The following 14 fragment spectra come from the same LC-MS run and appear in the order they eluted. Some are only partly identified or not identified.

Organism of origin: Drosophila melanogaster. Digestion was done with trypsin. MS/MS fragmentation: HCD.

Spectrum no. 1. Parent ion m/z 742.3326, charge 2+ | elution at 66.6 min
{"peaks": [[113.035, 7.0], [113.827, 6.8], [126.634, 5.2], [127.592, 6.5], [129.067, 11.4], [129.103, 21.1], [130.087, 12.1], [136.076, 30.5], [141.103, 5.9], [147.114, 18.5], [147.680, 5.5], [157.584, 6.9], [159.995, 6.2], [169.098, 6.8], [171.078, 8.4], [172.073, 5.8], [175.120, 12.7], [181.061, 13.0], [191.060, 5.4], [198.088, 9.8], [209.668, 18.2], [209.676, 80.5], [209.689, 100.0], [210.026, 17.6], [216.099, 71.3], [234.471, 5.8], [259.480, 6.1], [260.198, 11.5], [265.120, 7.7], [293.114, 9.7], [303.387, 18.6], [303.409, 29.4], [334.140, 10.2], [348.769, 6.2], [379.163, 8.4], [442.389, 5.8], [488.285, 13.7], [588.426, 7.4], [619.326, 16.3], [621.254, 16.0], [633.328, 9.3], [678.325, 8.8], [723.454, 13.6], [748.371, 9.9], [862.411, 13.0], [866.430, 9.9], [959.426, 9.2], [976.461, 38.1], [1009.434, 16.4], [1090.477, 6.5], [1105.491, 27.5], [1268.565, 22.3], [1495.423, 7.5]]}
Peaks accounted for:
* 129.103 = y1-H2O
* 130.087 = y1-NH3
* 136.076 = Imm-Y
* 147.114 = y1
* 198.088 = b2-H2O
* 216.099 = b2
* 260.198 = y2
* 379.163 = b3
* 488.285 = y4
* 619.326 = y5
* 748.371 = y6
* 862.411 = y7
* 959.426 = y8-NH3
* 976.461 = y8
* 1105.491 = y9
* 1268.565 = y10
Candidates:
  TNYENNEMNNIK (firm)
Share of listed intensity explained: 39%
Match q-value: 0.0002

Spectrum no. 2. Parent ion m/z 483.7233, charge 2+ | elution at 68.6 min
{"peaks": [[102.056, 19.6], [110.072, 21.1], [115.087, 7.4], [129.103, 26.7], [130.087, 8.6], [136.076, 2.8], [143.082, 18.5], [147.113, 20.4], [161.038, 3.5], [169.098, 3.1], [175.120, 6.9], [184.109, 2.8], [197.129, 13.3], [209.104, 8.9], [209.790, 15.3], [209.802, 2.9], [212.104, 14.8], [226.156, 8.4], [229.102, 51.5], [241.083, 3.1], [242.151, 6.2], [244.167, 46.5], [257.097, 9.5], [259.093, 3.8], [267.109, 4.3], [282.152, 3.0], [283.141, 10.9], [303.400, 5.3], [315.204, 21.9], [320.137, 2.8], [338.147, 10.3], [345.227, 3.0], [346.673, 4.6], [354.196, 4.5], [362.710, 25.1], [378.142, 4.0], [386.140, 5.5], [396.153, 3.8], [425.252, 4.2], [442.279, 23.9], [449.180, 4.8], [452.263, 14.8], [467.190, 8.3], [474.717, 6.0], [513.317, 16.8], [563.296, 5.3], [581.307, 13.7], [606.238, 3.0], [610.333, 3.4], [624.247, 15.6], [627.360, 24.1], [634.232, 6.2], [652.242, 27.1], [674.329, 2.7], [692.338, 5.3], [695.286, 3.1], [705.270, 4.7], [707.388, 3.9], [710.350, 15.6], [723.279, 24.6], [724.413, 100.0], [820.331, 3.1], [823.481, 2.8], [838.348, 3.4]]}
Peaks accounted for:
* 102.056 = Imm-E
* 110.072 = Imm-H
* 129.103 = y1-H2O
* 130.087 = y1-NH3
* 147.113 = y1
* 169.098 = int AP
* 209.104 = int HA
* 226.156 = y2-H2O
* 229.102 = a2
* 241.083 = int EE-H2O
* 244.167 = y2
* 257.097 = b2
* 259.093 = int EE
* 267.109 = int EH
* 282.152 = y5-H2O²⁺
* 315.204 = y3
* 320.137 = int EHA-H2O
* 338.147 = int EHA
* 346.673 = y6-H2O²⁺
* 378.142 = int EEH-H2O
* 386.140 = b3
* 396.153 = int EEH
* 452.263 = y4
* 467.190 = int EEHA
* 474.717 = prec-H2O²⁺
* 563.296 = y5-H2O
* 581.307 = y5
* 624.247 = a5
* 634.232 = b5-H2O
* 652.242 = b5
* 692.338 = y6-H2O
* 695.286 = a6
* 705.270 = b6-H2O
* 710.350 = y6
* 723.279 = b6
* 820.331 = b7
Candidates:
  C(+39.99)LEEHAPK (fair)

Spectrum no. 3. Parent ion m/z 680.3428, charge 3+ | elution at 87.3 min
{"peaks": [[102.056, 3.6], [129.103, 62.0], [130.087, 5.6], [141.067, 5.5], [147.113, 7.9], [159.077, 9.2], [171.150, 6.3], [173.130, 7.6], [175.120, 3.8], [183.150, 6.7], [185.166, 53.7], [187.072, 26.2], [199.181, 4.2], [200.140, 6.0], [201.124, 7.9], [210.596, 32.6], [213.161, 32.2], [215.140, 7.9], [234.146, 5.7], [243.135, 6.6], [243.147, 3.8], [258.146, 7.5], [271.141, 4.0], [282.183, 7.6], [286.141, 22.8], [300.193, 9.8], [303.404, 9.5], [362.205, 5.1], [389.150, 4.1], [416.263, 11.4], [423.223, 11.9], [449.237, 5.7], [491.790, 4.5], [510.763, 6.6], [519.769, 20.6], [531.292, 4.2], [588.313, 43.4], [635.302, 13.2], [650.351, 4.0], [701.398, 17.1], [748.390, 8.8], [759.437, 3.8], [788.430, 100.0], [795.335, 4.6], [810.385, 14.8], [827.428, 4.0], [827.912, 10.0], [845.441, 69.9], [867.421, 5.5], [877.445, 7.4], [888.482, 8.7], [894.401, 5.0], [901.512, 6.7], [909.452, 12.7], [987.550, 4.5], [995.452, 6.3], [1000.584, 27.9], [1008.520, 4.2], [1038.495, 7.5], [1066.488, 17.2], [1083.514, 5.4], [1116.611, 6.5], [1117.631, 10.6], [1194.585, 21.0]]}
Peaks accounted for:
* 102.056 = Imm-E
* 129.103 = y1-H2O
* 130.087 = y1-NH3
* 147.113 = y1
* 159.077 = a2
* 187.072 = b2
* 234.146 = y2
* 258.146 = a3
* 282.183 = int VVT-H2O
* 286.141 = b3
* 300.193 = int VVT
* 362.205 = y3
* 423.223 = y8²⁺
* 449.237 = y4
* 635.302 = y6
* 748.390 = y7
* 795.335 = b7
* 827.428 = y8-H2O
* 827.912 = y15²⁺
* 845.441 = y8
* 877.445 = y16²⁺
* 894.401 = b8
* 995.452 = b9
* 1038.495 = a10
* 1066.488 = b10
* 1194.585 = b11
Candidates:
  GEVVC(+57.02)EVVTAKPLDASQSK, carrying a sodium ion in place of a proton (+21.982 Da) at an undetermined site (good)

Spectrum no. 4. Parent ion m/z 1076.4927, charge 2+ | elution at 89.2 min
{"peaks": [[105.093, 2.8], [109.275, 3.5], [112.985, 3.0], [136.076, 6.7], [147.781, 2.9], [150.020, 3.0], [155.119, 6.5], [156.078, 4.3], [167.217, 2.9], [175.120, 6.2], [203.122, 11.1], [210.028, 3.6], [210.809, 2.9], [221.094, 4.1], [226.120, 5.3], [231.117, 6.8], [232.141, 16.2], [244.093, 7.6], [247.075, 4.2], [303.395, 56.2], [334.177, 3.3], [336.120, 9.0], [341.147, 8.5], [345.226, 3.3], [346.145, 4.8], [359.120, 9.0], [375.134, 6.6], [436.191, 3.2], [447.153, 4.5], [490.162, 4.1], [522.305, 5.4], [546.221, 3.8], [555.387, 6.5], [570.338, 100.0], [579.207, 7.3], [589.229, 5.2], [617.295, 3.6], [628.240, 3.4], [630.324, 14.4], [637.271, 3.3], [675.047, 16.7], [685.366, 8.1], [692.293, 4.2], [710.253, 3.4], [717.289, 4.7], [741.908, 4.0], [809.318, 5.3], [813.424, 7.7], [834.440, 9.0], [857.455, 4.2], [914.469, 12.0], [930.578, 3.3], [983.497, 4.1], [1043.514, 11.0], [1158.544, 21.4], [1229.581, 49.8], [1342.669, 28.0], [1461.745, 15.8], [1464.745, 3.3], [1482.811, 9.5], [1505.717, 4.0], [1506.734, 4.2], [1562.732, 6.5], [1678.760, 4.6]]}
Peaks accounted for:
* 136.076 = Imm-Y
* 175.120 = y1
* 203.122 = a2
* 221.094 = int GY
* 226.120 = int PQ
* 231.117 = b2
* 232.141 = y2
* 244.093 = int DQ
* 247.075 = int MD
* 334.177 = int GYI
* 336.120 = int DGY
* 341.147 = int QDP
* 345.226 = y3
* 346.145 = b3
* 359.120 = int DQD
* 375.134 = int MDQ
* 490.162 = int MDQD
* 570.338 = y5
* 589.229 = b5
* 628.240 = b6-H2O
* 685.366 = y6
* 809.318 = b7
* 813.424 = y7
* 914.469 = y8
* 1043.514 = y9
* 1158.544 = y10
* 1229.581 = y11
* 1342.669 = y12
* 1505.717 = y13
Candidates:
  VMDQDGYIADETQDPQLGR isolated at M+1 (firm)
Share of listed intensity explained: 61%
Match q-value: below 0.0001

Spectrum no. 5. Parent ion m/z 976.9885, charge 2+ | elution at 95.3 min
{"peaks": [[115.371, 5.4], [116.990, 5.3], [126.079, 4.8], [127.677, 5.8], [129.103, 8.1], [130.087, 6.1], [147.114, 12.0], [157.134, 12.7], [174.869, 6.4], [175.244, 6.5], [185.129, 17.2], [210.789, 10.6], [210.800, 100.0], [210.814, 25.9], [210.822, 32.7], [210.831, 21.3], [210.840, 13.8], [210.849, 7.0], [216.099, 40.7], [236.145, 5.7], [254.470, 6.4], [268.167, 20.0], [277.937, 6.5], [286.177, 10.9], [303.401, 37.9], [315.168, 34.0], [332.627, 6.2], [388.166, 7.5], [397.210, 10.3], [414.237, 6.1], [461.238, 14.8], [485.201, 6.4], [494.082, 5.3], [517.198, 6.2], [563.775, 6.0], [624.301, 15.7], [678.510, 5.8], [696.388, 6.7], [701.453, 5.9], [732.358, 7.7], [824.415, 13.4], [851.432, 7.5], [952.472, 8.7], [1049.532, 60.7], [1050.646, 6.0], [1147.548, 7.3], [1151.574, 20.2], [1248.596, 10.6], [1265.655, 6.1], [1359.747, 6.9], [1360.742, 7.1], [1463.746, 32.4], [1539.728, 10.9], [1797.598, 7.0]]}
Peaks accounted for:
* 129.103 = y1-H2O
* 130.087 = y1-NH3
* 147.114 = y1
* 216.099 = b2
* 315.168 = b3
* 388.166 = int NC(+57.02)I
* 397.210 = b4-NH3
* 414.237 = b4
* 461.238 = y4
* 624.301 = y5
* 851.432 = y7
* 1151.574 = y10
Candidates:
  TNVVNC(+57.02)INSVQVYGQEK isolated at M+1 (good)
Share of listed intensity explained: 23%
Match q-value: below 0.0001

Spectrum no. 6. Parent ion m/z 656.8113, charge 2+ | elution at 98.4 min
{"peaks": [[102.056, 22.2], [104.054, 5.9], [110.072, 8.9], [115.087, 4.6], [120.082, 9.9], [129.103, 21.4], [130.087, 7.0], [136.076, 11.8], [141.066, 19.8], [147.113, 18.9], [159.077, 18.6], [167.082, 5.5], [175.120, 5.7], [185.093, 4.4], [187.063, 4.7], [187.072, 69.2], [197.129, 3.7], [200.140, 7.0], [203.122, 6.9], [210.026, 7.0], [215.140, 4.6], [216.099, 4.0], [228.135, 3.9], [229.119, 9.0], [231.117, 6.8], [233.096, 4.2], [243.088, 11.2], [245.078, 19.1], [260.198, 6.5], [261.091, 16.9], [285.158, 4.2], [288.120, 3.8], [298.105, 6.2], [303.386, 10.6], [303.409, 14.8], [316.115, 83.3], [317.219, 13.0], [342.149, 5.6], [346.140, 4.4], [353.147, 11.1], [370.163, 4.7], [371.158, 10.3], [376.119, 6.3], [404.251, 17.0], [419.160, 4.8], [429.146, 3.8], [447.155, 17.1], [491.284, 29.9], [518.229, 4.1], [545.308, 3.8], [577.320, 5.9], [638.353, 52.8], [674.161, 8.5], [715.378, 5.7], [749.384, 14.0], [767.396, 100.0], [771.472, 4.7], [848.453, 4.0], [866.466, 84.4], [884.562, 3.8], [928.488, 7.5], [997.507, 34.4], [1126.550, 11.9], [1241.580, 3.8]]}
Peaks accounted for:
* 102.056 = Imm-E
* 104.054 = Imm-M
* 120.082 = Imm-F
* 129.103 = y1-H2O
* 130.087 = y1-NH3
* 147.113 = y1
* 159.077 = a2
* 187.072 = b2
* 203.122 = int MV-CO
* 229.119 = int VE
* 231.117 = int MV
* 233.096 = int EM-CO
* 245.078 = int DE
* 260.198 = y2
* 261.091 = int EM
* 288.120 = a3
* 298.105 = b3-H2O
* 316.115 = b3
* 317.219 = y3
* 376.119 = int DEM
* 404.251 = y4
* 419.160 = a4
* 429.146 = b4-H2O
* 447.155 = b4
* 491.284 = y5
* 638.353 = y6
* 749.384 = y7-H2O
* 767.396 = y7
* 848.453 = y8-H2O
* 866.466 = y8
* 997.507 = y9
* 1126.550 = y10
* 1241.580 = y11
Candidates:
  ADEMVEFSSGLK (firm)
Share of listed intensity explained: 77%
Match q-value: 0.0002

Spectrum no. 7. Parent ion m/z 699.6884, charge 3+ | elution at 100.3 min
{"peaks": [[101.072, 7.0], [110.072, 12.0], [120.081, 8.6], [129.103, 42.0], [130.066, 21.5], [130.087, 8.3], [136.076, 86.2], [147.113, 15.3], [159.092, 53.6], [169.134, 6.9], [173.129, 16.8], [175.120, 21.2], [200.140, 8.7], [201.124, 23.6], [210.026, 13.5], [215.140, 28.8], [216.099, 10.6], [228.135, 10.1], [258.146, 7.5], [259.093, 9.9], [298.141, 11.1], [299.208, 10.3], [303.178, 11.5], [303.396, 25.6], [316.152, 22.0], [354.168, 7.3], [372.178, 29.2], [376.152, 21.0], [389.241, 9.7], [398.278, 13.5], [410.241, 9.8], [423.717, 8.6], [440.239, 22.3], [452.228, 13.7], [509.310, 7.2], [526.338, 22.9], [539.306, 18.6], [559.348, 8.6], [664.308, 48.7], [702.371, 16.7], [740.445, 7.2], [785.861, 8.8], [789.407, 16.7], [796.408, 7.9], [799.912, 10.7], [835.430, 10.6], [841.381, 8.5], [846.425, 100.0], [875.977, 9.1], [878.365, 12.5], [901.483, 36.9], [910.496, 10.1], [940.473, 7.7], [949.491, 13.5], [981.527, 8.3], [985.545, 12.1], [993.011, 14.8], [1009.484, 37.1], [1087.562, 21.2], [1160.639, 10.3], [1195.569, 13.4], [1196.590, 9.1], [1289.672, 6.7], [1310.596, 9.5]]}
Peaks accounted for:
* 101.072 = Imm-Q
* 110.072 = Imm-H
* 136.076 = Imm-Y
* 159.092 = Imm-W
* 175.120 = y1
* 200.140 = b2
* 228.135 = int VQ
* 299.208 = b3
* 303.178 = y2
* 376.152 = int PYD
* 398.278 = b4
* 423.717 = y7²⁺
* 440.239 = y3
* 509.310 = b5-NH3
* 526.338 = b5
* 539.306 = y4
* 702.371 = y5
* 785.861 = y12²⁺
* 789.407 = y6
* 841.381 = y13-NH3²⁺
* 846.425 = y7
* 901.483 = b8
* 1009.484 = y8
* 1087.562 = b9
* 1195.569 = y9
* 1310.596 = y10
Candidates:
  KAVVQPYDWYGSYVHQR isolated at M+1 (firm)
Share of listed intensity explained: 52%
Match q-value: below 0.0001

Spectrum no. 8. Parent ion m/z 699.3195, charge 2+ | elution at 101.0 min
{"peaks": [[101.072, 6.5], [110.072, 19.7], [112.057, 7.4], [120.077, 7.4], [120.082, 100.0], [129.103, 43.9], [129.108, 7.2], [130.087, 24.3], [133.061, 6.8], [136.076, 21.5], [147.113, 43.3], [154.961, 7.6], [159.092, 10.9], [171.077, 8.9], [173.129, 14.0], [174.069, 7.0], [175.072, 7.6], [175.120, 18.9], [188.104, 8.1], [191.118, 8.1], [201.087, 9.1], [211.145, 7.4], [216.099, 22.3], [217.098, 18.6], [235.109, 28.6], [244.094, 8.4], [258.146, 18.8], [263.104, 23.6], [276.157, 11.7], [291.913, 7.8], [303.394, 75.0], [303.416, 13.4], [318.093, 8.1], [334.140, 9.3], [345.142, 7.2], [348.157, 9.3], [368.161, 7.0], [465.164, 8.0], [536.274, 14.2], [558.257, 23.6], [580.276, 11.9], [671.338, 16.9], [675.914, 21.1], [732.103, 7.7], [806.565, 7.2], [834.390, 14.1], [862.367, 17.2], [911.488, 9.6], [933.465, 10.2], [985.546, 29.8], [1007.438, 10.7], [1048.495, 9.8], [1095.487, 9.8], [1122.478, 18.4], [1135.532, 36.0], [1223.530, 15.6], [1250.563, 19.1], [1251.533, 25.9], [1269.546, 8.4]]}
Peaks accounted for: nothing assigned
Candidates: no reliable match

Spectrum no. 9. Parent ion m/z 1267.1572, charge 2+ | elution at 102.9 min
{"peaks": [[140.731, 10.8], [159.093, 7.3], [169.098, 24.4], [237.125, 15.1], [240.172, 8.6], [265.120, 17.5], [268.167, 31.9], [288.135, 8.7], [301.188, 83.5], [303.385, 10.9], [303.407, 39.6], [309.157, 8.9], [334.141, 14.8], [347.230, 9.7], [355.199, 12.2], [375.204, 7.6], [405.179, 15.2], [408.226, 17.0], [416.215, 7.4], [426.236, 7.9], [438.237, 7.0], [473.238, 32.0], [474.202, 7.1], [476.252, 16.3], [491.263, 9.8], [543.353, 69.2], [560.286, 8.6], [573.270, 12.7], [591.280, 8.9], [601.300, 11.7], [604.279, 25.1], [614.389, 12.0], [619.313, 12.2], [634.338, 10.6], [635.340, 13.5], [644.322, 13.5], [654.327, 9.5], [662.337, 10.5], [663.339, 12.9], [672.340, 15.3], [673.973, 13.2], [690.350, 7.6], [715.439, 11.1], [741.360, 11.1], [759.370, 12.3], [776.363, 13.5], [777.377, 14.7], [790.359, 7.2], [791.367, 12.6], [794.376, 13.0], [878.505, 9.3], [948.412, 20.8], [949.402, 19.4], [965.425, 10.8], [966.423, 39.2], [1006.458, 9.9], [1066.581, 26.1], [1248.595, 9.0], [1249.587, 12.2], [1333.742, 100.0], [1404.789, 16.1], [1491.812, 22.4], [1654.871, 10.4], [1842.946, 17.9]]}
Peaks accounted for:
* 237.125 = a2
* 265.120 = b2
* 268.167 = int PAV
* 334.141 = b3-H2O
* 347.230 = y3
* 355.199 = int PAVS
* 405.179 = b4-H2O
* 543.353 = y5
* 573.270 = b6-H2O
* 591.280 = b6
* 614.389 = y6
* 619.313 = int PAVSTY
* 672.340 = b7-H2O
* 690.350 = b7
* 715.439 = y7
* 759.370 = b8-H2O
* 777.377 = b8
* 878.505 = y8
* 1066.581 = y10
* 1333.742 = y13
* 1404.789 = y14
* 1491.812 = y15
* 1654.871 = y16
* 1842.946 = y18
Candidates:
  TYSAPAVSTYSAPAVSTYTAPVVTK isolated at M+1 (firm)
Share of listed intensity explained: 44%
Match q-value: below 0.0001

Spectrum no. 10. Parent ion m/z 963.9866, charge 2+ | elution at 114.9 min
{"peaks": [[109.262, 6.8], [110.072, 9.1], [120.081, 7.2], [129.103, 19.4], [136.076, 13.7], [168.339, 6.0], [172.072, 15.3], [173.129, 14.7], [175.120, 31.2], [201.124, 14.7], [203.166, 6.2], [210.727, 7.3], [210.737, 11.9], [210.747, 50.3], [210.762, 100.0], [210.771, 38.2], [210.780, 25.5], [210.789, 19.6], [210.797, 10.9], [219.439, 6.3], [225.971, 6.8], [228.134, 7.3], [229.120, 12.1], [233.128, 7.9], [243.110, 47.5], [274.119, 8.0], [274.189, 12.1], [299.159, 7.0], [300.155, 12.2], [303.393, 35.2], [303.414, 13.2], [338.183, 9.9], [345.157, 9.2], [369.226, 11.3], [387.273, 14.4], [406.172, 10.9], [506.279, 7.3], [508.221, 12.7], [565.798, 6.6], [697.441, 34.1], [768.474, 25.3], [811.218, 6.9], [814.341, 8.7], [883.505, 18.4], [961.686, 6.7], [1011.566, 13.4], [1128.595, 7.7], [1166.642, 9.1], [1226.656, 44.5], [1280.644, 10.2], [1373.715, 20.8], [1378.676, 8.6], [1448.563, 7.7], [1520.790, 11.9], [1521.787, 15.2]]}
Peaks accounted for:
* 120.081 = Imm-F
* 136.076 = Imm-Y
* 172.072 = b2
* 175.120 = y1
* 243.110 = b3
* 274.189 = y2
* 387.273 = y3
* 406.172 = b4
* 506.279 = y9²⁺
* 697.441 = y6
* 768.474 = y7
* 883.505 = y8
* 1011.566 = y9
* 1226.656 = y11
* 1373.715 = y12
* 1520.790 = y13
* 1521.787 = y13 isotope
Candidates:
  NGAYFFSQQDAPNVIVR isolated at M+1 (firm)
Share of listed intensity explained: 37%
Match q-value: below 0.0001

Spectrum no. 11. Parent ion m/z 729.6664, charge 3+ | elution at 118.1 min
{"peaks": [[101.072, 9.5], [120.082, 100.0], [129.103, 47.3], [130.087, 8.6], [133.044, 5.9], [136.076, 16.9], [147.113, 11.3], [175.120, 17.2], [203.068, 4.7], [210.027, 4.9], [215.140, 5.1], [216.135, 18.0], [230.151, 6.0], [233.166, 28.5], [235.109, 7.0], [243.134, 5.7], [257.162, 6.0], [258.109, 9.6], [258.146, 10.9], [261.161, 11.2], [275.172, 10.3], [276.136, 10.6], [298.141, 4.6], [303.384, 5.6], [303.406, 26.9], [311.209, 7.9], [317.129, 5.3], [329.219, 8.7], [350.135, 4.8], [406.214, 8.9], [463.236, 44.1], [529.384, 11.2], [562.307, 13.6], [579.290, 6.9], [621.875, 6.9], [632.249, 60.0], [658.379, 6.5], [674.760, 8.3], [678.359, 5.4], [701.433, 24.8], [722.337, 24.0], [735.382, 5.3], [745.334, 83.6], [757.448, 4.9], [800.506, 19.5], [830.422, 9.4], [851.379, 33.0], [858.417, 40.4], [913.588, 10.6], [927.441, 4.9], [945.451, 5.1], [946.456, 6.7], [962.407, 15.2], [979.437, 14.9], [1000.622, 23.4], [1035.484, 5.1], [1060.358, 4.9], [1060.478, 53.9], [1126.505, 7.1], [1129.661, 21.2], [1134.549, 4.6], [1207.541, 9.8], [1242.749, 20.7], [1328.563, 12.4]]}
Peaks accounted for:
* 101.072 = Imm-Q
* 120.082 = Imm-F
* 129.103 = y1-H2O
* 130.087 = y1-NH3
* 133.044 = Imm-C(cam)
* 147.113 = y1
* 203.068 = int SD
* 257.162 = y2-H2O
* 258.109 = int QE
* 258.146 = y2-NH3
* 275.172 = y2
* 276.136 = int FQ
* 317.129 = int C(+57.02)VG
* 350.135 = int SDF
* 406.214 = y3
* 463.236 = y4
* 562.307 = y5
* 632.249 = b5
* 722.337 = y6
* 745.334 = b6
* 830.422 = a7
* 851.379 = y7
* 858.417 = b7
* 927.441 = b8-H2O
* 945.451 = b8
* 946.456 = b8 isotope
* 962.407 = y8-NH3
* 979.437 = y8
* 1060.478 = b9
* 1126.505 = y9
* 1207.541 = b10
* 1328.563 = y11
Candidates:
  REC(+57.02)ADLISDFQEC(+57.02)VGMQK isolated at M+1 (firm)
Share of listed intensity explained: 66%
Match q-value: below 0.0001

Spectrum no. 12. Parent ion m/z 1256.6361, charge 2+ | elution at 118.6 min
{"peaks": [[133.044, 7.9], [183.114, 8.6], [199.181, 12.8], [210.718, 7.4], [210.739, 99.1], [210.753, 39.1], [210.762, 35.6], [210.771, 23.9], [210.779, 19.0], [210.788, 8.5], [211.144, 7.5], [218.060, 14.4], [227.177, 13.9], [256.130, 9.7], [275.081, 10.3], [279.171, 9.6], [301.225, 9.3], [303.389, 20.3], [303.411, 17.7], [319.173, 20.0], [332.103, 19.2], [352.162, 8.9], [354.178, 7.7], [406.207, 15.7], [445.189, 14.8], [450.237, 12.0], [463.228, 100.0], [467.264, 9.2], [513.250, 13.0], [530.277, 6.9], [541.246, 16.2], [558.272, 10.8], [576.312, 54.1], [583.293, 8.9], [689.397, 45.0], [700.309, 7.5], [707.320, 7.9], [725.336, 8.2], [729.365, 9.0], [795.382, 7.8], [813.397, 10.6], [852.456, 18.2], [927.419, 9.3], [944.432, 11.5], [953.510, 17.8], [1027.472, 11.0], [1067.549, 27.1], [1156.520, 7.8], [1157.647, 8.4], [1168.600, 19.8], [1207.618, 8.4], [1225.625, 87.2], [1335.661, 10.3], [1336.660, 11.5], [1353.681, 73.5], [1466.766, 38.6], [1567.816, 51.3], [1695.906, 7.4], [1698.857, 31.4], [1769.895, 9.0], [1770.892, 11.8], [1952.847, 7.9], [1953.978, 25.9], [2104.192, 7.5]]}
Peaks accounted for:
* 133.044 = Imm-C(cam)
* 199.181 = a2
* 218.060 = int GC(+57.02)
* 227.177 = b2
* 256.130 = int PSA
* 275.081 = int C(+57.02)N
* 319.173 = y3
* 332.103 = int GC(+57.02)N
* 406.207 = y4
* 445.189 = int LGC(+57.02)N
* 463.228 = y5
* 530.277 = a5
* 541.246 = b5-NH3
* 558.272 = b5
* 576.312 = y6
* 689.397 = y7
* 725.336 = b7-NH3
* 795.382 = b8-H2O
* 813.397 = b8
* 852.456 = y8
* 927.419 = b9-NH3
* 944.432 = b9
* 953.510 = y9
* 1027.472 = b10-H2O
* 1067.549 = y10
* 1168.600 = y11
* 1207.618 = y12-H2O
* 1225.625 = y12
* 1335.661 = y13-H2O
* 1336.660 = y13-NH3
* 1353.681 = y13
* 1466.766 = y14
* 1567.816 = y15
* 1698.857 = y16
* 1769.895 = y17
* 1770.892 = y17 isotope
* 1953.978 = y19
Candidates:
  ILGC(+57.02)NPSAMTLQGTNTYLLGSGSR isolated at M+1 (good)
Share of listed intensity explained: 67%
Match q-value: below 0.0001

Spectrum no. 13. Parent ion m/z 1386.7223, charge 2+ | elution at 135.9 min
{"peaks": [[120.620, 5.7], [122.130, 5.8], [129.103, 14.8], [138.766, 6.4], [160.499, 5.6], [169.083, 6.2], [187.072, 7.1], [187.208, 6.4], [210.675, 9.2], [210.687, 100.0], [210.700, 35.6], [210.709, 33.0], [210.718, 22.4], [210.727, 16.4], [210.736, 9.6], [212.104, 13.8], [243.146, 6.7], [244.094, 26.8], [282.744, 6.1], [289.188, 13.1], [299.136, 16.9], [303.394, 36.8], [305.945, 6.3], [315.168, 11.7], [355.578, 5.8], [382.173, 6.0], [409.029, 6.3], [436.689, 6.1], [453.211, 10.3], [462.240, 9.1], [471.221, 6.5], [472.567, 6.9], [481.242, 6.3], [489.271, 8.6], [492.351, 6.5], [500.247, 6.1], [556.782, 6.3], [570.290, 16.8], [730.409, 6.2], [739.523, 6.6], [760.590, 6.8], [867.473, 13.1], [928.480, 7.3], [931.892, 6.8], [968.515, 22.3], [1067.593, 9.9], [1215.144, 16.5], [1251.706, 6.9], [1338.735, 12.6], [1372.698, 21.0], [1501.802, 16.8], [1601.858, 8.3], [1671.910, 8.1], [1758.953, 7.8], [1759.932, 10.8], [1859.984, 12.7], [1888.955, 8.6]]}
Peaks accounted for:
* 129.103 = y1-H2O
* 187.072 = b2
* 244.094 = b3
* 289.188 = y3
* 299.136 = int PNS
* 471.221 = int PNSTA
* 489.271 = y5
* 570.290 = int PNSTAV
* 730.409 = y7
* 867.473 = y8
* 968.515 = y9
* 1067.593 = y10
* 1215.144 = y24²⁺
* 1251.706 = y12
* 1338.735 = y13
* 1501.802 = y14
* 1671.910 = y16
* 1758.953 = y17
* 1859.984 = y18
Candidates:
  DAGVPNSTAVTSAVYSALVTHQIAEAAK isolated at M+1 (firm)
Share of listed intensity explained: 33%
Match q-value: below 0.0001

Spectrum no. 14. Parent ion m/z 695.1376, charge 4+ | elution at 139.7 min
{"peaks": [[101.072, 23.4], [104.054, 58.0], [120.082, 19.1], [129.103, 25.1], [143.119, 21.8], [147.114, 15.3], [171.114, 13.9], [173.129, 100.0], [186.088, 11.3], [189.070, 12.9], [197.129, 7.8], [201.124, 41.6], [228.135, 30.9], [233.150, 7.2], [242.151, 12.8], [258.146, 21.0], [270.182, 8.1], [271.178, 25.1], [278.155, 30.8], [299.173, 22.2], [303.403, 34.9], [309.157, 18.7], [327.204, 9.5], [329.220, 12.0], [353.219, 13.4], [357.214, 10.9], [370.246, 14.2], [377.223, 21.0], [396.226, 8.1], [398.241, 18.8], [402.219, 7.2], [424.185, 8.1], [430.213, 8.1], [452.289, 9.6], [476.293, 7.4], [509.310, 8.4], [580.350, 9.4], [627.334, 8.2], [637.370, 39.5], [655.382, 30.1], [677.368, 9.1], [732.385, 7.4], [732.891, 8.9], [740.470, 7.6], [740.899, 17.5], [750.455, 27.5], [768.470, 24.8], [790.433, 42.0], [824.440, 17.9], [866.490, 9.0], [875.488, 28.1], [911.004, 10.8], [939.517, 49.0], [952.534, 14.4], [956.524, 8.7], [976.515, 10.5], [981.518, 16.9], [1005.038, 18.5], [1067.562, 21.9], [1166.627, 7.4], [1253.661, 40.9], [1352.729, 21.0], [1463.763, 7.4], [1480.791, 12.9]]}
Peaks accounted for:
* 101.072 = Imm-Q
* 104.054 = Imm-M
* 129.103 = y1-H2O
* 143.119 = int LG-CO
* 147.114 = y1
* 171.114 = int LG
* 173.129 = a2
* 186.088 = int GAG
* 189.070 = int MG
* 201.124 = b2
* 228.135 = int VQ
* 242.151 = int LGA
* 258.146 = b3
* 270.182 = int GVL
* 278.155 = y2
* 299.173 = int LGAG
* 327.204 = int VQV
* 329.220 = a4
* 357.214 = b4
* 377.223 = y3
* 398.241 = int GIVQ
* 452.289 = b5-H2O
* 476.293 = y4
* 509.310 = b6-H2O
* 580.350 = b7-H2O
* 627.334 = y11²⁺
* 637.370 = b8-H2O
* 655.382 = b8
* 732.385 = y13-NH3²⁺
* 732.891 = y13-NH3²⁺ isotope
* 740.470 = a9
* 740.899 = y13²⁺
* 750.455 = b9-H2O
* 768.470 = b9
* 790.433 = y14²⁺
* 824.440 = y7
* 875.488 = y16²⁺
* 911.004 = y17²⁺
* 939.517 = y18²⁺
* 952.534 = y8
* 956.524 = b11
* 1005.038 = y19²⁺
* 1067.562 = y9
* 1166.627 = y10
* 1253.661 = y11
* 1352.729 = y12
* 1463.763 = y13-NH3
* 1480.791 = y13
Candidates:
  TVGVLGAGLMGAGIVQVSVDKGYQVVMK isolated at M+1 (firm)
Share of listed intensity explained: 83%
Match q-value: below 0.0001